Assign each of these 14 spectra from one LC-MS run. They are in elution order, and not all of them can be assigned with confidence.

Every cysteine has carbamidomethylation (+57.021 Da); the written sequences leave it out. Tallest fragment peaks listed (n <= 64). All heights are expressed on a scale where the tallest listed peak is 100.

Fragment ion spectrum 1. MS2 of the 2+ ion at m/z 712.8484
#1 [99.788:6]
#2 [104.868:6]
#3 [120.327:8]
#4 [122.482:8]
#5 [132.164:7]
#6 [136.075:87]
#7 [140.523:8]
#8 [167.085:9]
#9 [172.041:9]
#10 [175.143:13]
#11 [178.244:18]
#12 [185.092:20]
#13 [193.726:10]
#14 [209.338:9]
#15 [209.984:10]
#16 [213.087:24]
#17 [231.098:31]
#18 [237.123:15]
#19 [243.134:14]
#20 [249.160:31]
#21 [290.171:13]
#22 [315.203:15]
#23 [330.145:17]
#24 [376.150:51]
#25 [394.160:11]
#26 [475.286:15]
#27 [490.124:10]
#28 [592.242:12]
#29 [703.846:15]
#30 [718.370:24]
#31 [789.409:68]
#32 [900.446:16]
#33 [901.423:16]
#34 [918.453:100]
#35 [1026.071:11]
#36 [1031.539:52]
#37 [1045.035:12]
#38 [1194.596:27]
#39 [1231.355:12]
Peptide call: unassigned

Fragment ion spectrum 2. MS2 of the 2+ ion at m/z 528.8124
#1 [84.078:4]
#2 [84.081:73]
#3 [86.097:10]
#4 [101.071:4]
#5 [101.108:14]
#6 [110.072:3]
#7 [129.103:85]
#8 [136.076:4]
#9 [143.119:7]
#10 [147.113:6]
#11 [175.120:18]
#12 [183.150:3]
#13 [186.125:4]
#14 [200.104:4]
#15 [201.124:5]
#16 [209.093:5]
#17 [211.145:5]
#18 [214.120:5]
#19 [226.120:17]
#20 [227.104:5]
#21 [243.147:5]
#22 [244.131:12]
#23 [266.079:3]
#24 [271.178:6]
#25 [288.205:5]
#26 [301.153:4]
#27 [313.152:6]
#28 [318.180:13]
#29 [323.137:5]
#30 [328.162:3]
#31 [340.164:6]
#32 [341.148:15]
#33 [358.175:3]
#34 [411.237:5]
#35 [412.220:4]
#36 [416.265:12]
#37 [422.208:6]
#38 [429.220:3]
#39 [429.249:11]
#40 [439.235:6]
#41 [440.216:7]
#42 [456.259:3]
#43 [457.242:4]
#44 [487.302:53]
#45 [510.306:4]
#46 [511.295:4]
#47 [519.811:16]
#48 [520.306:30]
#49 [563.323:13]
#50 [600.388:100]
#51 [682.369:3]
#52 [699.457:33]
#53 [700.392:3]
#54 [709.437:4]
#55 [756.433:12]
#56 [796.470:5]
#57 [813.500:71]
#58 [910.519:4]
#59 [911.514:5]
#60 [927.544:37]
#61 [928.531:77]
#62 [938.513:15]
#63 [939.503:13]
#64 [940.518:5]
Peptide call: KN(deam)NVIAQLR (near certain, 99%)
What each peak is: 84.08 immonium K-NH3; 86.10 immonium L/I; 101.07 immonium Q; 101.11 a1; 175.12 y1; 186.13 NV-CO internal; 200.10 AQ internal; 214.12 NV internal; 226.12 b2-H2O; 227.10 b2-NH3; 244.13 b2; 271.18 y2-NH3; 288.21 y2; 340.16 b3-H2O; 341.15 b3-NH3; 358.18 b3; 416.27 y3; 429.25 a4; 439.24 b4-H2O; 440.22 b4-NH3; 456.26 y8-NH3++; 457.24 b4; 487.30 y4; 519.81 precursor-H2O++; 520.31 precursor-NH3++; 600.39 y5; 699.46 y6; 796.47 y7-NH3; 813.50 y7; 928.53 y8

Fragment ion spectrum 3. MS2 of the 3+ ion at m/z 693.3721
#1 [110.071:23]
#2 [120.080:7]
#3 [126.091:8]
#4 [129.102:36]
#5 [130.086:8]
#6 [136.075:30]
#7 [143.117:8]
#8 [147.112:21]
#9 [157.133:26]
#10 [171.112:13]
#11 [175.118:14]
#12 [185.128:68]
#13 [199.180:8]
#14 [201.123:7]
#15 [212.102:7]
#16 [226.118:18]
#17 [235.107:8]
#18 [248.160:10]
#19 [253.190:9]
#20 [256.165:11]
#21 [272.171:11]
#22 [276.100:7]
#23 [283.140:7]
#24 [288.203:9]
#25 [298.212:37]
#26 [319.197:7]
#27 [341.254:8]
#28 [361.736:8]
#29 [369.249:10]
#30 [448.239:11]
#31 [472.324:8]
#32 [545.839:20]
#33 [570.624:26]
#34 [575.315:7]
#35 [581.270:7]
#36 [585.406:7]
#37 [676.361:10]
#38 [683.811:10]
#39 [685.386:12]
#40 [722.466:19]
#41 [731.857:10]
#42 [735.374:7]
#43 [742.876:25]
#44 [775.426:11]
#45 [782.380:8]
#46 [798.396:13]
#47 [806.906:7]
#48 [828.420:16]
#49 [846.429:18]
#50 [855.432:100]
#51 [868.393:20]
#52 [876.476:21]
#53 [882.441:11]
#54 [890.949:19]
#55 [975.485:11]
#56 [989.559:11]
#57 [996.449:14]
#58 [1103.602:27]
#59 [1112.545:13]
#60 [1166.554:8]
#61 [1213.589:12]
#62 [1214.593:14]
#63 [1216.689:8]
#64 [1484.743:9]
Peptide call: LALAPQGTITHFGSHVEATK (near certain, 99%)
What each peak is: 110.07 immonium H; 120.08 immonium F; 129.10 y1-H2O; 130.09 y1-NH3; 147.11 y1; 157.13 a2; 185.13 b2; 226.12 PQ internal; 248.16 y2; 256.17 ALA internal; 283.14 PQG internal; 298.21 b3; 319.20 y3; 341.25 a4; 369.25 b4; 448.24 y4; 742.88 y14++; 798.40 y15-NH3++; 806.91 y15++; 828.42 y8; 846.43 y16-H2O++; 855.43 y16++; 882.44 y17-NH3++; 890.95 y17++; 975.49 y9; 1112.55 y10; 1213.59 y11; 1214.59 y11 isotope; 1484.74 y14

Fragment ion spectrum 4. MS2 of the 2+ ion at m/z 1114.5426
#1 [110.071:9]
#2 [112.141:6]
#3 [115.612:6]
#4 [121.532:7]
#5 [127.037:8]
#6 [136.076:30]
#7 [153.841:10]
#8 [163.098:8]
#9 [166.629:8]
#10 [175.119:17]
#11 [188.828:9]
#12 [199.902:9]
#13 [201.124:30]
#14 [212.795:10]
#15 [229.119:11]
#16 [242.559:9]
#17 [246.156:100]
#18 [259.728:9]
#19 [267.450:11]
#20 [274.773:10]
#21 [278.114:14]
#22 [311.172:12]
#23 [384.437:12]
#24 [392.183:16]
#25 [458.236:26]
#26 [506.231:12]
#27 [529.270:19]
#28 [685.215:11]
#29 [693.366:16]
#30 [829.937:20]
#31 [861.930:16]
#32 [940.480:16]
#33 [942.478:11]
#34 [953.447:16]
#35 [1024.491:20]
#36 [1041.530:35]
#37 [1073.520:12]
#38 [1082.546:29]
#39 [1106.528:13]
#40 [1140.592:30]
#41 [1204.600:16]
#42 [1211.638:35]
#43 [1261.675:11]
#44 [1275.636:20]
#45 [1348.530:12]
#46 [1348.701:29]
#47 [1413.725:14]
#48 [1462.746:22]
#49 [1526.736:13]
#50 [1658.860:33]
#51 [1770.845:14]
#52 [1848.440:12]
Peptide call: unidentified

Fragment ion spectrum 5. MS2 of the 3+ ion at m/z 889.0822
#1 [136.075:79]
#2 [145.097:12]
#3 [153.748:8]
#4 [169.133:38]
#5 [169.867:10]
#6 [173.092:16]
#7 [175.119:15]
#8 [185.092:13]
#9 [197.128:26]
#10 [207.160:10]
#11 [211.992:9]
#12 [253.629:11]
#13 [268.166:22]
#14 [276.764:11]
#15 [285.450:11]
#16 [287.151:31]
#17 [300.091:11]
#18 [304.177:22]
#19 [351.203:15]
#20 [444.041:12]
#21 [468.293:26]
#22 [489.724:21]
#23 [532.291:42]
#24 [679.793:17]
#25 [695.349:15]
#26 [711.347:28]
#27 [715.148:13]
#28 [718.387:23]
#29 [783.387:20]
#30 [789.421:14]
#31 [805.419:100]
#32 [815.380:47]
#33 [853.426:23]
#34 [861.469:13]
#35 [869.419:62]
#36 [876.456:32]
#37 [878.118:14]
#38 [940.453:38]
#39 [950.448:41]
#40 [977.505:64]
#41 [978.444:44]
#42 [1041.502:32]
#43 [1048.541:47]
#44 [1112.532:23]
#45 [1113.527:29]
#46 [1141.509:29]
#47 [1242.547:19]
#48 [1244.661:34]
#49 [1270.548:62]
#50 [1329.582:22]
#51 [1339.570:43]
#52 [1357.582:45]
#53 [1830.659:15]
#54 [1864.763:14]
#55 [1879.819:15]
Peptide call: FRPNEGNYYESPVATASAYPLM(diox)R (very likely, 85%)
What each peak is: 136.08 immonium Y; 145.10 AT-CO internal; 169.13 PV-CO internal; 173.09 AT internal; 175.12 y1; 185.09 SP internal; 197.13 PV internal; 268.17 PVA internal; 287.15 b2-NH3; 304.18 b2; 489.72 b8++; 711.35 y5; 815.38 b7; 869.42 y7; 940.45 y8; 950.45 a8; 978.44 b8; 1041.50 y9; 1112.53 y10; 1113.53 y10 isotope; 1141.51 b9; 1242.55 a10; 1270.55 b10; 1329.58 a11; 1339.57 b11-H2O; 1357.58 b11

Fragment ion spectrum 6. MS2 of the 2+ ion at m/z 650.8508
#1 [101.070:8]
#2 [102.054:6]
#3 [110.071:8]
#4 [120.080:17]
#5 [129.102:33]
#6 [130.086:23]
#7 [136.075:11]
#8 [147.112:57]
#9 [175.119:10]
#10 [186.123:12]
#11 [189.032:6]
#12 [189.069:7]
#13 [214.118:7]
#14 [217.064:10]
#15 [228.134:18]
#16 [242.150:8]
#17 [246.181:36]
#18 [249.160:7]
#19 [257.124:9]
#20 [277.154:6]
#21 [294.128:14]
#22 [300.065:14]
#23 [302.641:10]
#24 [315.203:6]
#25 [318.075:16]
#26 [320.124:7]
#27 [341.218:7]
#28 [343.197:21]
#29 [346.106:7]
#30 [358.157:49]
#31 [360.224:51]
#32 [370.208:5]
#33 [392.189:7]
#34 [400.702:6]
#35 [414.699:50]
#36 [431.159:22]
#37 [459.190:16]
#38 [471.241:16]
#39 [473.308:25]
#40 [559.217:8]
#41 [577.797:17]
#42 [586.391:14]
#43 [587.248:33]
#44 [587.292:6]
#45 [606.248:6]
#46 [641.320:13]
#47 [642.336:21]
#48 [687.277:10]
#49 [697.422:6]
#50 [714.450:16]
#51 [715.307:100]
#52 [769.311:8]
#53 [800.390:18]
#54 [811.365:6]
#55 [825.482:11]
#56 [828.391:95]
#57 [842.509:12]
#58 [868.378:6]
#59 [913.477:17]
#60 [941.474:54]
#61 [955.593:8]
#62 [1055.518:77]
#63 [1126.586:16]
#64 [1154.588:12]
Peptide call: M(ox)S(-h2o)ELQQLLNVK (toss-up, 55%); or M(ox)SE(-h2o)LQQLLNVK (long shot, 35%)
What each peak is (best match): 101.07 immonium Q; 102.05 immonium E; 129.10 y1-H2O; 130.09 y1-NH3; 147.11 y1; 186.12 NV-CO internal; 189.07 a2; 214.12 NV internal; 217.06 b2; 228.13 LN internal; 242.15 LQ internal; 246.18 y2; 257.12 QQ internal; 341.22 LLN internal; 343.20 y3-NH3; 346.11 b3; 360.22 y3; 370.21 LQQ internal; 459.19 b4; 473.31 y4; 586.39 y5; 587.25 b5; 642.34 precursor-NH3++; 697.42 y6-NH3; 714.45 y6; 715.31 b6; 811.37 b7-NH3; 825.48 y7-NH3; 828.39 b7; 842.51 y7; 913.48 a8; 941.47 b8; 955.59 y8; 1055.52 b9; 1126.59 a10; 1154.59 b10

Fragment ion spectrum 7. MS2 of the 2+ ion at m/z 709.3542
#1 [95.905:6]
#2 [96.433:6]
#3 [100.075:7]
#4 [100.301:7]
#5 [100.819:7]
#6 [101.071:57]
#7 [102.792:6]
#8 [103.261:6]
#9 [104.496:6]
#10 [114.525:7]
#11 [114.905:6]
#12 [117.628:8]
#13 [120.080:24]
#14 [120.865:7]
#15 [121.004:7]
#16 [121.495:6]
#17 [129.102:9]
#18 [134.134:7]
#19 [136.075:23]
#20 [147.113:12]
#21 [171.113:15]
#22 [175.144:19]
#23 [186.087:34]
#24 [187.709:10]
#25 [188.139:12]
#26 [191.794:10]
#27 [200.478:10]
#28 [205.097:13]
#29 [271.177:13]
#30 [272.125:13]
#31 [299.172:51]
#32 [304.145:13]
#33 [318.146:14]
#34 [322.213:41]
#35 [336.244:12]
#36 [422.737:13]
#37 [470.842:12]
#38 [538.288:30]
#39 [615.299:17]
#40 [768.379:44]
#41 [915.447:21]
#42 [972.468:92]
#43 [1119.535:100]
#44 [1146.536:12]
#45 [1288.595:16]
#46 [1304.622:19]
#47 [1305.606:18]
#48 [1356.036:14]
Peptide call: IGQFGFTE(me)SE(me)FK (long shot, 25%)
What each peak is: 101.07 immonium Q; 120.08 immonium F; 129.10 y1-H2O; 147.11 y1; 171.11 b2; 186.09 GQ internal; 205.10 FG internal; 271.18 a3; 299.17 b3; 615.30 y10-H2O++; 768.38 y6; 915.45 y7; 972.47 y8; 1119.54 y9; 1304.62 y11

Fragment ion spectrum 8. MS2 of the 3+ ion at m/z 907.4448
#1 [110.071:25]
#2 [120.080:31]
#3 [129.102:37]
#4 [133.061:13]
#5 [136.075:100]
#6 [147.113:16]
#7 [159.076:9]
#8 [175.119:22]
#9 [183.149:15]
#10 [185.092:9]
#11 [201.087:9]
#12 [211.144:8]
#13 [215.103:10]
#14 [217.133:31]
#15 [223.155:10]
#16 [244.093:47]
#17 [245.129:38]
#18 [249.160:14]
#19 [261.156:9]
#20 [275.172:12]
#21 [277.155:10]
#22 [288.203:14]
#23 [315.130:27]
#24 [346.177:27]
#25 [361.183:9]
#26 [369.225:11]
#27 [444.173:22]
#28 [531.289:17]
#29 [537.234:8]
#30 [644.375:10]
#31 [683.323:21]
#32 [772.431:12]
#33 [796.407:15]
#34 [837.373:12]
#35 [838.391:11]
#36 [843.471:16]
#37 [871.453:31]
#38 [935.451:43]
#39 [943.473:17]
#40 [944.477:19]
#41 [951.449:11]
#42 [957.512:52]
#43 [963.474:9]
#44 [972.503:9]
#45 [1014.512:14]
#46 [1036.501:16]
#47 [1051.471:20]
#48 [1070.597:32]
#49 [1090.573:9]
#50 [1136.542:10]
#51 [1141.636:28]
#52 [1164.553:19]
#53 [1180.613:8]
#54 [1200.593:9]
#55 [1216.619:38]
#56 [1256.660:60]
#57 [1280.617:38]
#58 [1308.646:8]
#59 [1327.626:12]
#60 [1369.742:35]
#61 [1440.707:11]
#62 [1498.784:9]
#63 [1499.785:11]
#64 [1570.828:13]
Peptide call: unidentified

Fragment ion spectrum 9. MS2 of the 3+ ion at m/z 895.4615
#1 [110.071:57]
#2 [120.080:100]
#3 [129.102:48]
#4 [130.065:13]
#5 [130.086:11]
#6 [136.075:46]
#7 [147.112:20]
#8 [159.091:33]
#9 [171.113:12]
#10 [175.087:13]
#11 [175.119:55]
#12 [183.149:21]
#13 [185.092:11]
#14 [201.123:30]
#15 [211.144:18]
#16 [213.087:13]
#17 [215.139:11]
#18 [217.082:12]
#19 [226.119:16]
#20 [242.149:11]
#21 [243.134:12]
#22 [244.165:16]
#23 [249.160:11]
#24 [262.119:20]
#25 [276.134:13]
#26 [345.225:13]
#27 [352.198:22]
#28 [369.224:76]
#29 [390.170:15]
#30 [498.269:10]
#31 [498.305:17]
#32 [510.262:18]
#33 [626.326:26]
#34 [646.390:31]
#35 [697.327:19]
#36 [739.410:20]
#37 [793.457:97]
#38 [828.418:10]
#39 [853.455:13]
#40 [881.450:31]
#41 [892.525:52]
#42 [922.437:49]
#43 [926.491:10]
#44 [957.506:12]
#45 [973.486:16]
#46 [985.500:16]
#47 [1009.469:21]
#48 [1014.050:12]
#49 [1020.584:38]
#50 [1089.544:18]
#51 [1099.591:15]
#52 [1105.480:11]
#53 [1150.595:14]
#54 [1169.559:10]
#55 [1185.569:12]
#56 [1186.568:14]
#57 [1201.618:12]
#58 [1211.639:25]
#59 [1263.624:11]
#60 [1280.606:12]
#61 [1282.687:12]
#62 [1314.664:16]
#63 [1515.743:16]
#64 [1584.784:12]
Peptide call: FNGWNRPILTDSGGFQVFSLTGIR selected as M+2 (toss-up, 55%); or FNGWNRPILTDSGGFQ(deam)VFSLTGIR selected as M+1 (long shot, 30%)
What each peak is (best match): 120.08 immonium F; 159.09 immonium W; 175.12 y1; 262.12 b2; 345.23 y3; 646.39 y6; 793.46 y7; 892.53 y8; 957.51 a8; 985.50 b8; 1020.58 y9; 1314.66 b11; 1515.74 b14

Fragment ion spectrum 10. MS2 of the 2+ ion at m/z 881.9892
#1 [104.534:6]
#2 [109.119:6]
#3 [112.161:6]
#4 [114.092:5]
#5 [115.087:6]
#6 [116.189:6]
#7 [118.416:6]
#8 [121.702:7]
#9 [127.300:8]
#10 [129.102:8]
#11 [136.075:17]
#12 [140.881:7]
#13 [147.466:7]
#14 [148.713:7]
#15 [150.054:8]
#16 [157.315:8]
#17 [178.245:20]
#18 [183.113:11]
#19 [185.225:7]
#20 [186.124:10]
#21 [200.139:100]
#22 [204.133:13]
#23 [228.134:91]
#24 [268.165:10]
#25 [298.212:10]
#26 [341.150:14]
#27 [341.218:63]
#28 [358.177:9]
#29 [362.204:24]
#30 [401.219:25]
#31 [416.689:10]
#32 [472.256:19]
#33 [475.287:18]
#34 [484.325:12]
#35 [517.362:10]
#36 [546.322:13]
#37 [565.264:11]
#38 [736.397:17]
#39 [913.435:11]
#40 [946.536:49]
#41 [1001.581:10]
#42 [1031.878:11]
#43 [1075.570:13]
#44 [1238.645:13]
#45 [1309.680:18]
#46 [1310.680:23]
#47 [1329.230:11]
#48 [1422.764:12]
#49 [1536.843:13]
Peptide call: NIILAYEPIW(kyn)AIGTGK (very likely, 90%)
What each peak is: 129.10 y1-H2O; 136.08 immonium Y; 186.12 y2-H2O; 200.14 a2; 204.13 y2; 228.13 b2; 298.21 ILA internal; 341.22 b3; 362.20 y4; 401.22 PIW(kyn) internal; 472.26 PIW(kyn)A internal; 475.29 y5; 546.32 y6; 736.40 y7; 946.54 y9; 1075.57 y10; 1238.65 y11; 1309.68 y12; 1310.68 y12 isotope; 1422.76 y13

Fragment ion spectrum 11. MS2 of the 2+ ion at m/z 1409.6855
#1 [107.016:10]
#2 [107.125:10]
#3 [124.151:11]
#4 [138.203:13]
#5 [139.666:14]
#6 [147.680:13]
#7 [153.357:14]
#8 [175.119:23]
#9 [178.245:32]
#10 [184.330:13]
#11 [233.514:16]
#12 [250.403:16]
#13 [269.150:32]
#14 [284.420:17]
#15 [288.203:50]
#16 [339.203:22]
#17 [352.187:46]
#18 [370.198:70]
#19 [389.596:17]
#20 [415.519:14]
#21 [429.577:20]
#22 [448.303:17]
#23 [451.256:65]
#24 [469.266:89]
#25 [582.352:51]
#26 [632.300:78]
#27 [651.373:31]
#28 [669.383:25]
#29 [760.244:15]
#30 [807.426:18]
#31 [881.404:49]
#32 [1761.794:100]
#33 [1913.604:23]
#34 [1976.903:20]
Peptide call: (+26)-ELTVLSSSLTPPFTIEDNTDGGDDLR (toss-up, 40%)
What each peak is: 175.12 y1; 269.15 b2; 288.20 y2; 352.19 b3-H2O; 370.20 b3; 451.26 b4-H2O; 469.27 b4; 582.35 b5; 632.30 y6; 651.37 b6-H2O; 669.38 b6; 881.40 y16++; 1761.79 y16

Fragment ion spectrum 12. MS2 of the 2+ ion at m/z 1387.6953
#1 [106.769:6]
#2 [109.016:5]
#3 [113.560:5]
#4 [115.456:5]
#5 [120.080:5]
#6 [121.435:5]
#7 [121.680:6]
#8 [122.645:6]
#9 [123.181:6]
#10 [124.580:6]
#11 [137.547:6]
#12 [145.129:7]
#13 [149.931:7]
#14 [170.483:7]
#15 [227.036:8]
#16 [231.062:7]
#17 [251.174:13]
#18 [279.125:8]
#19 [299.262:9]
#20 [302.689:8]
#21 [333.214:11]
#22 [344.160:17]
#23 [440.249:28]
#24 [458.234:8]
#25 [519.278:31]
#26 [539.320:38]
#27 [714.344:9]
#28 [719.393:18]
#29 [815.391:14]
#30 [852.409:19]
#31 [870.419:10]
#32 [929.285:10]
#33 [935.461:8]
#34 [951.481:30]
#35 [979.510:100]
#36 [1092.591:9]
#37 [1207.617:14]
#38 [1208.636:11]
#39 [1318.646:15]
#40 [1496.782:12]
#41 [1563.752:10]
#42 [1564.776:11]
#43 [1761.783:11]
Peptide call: (ac)-LLGNVEDSVLEEVQDIPYTVGESVK (toss-up, 40%)
What each peak is: 251.17 b2-H2O; 333.21 y3; 440.25 b4; 519.28 y5; 539.32 b5; 719.39 y7; 852.41 b8-H2O; 870.42 b8; 951.48 b9-H2O; 979.51 y9; 1092.59 y10; 1207.62 y11; 1318.65 y12-NH3

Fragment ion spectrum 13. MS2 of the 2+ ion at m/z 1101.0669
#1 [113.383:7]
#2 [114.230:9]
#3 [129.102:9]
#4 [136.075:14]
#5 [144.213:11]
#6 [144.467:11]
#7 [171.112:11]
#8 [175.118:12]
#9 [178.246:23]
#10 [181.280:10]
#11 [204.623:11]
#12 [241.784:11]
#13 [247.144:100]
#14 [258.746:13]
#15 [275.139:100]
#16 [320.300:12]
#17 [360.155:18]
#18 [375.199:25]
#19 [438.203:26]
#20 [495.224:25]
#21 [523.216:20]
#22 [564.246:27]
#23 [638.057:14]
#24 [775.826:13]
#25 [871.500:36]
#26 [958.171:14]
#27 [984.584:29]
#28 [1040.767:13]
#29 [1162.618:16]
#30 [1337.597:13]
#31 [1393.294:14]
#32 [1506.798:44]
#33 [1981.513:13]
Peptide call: (+26)-TFYGSLPDFYIGVNLLNGGK (long shot, 35%)
What each peak is: 129.10 y1-H2O; 136.08 immonium Y; 171.11 IG internal; 247.14 a2; 275.14 b2; 360.16 PDF internal; 375.20 y4; 438.20 b3; 495.22 b4; 523.22 PDFY internal; 564.25 b5-H2O; 871.50 y9; 984.58 y10; 1506.80 y14

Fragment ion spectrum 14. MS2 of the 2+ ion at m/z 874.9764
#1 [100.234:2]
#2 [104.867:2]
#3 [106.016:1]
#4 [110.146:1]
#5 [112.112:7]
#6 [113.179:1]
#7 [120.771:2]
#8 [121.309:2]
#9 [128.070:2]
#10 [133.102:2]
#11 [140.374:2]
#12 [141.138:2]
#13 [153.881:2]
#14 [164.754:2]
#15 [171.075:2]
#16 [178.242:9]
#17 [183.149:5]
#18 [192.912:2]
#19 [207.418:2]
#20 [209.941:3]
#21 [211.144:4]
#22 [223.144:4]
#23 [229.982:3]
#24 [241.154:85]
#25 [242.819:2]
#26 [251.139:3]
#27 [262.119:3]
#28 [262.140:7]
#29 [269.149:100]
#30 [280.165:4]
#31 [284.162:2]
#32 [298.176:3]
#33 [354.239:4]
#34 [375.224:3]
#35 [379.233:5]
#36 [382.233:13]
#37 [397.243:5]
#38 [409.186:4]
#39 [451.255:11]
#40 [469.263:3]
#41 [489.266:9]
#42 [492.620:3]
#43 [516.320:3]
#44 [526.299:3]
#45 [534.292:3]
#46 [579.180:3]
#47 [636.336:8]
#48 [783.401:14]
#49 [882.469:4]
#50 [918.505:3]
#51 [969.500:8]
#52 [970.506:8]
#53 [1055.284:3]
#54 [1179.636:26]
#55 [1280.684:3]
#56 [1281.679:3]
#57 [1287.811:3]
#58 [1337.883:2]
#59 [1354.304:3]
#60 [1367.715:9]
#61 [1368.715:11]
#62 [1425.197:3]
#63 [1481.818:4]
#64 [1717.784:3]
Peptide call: (+26)-ELISTPISVFFNIDK (very likely, 90%)
What each peak is: 128.07 a1; 183.15 PI-CO internal; 211.14 PI internal; 241.15 a2; 251.14 b2-H2O; 262.12 FN internal; 262.14 y2; 269.15 b2; 280.17 PIS-H2O internal; 298.18 PIS internal; 354.24 a3; 375.22 y3; 382.23 b3; 397.24 PISV internal; 409.19 FFN internal; 451.26 b4-H2O; 469.26 b4; 489.27 y4; 636.34 y5; 783.40 y6; 882.47 y7; 969.50 y8; 970.51 y8 isotope; 1179.64 y10; 1280.68 y11; 1281.68 y11 isotope; 1367.72 y12; 1368.72 y12 isotope

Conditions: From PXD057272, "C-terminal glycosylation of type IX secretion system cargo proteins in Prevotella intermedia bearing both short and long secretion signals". Sample organism: Prevotella intermedia ATCC 25611 = DSM 20706. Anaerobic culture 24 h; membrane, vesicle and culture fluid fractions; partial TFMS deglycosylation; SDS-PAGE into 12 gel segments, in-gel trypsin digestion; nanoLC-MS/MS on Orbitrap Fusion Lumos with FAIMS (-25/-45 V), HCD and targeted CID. Conditions of this sample: strain: ATCC 25611; medium: brain-heart infusion and tryptic soy broth with hemin, vitamin K and cysteine; time: 24 h growth. The proteins had been digested by trypsin. Mass spectrometer: Orbitrap Fusion Lumos.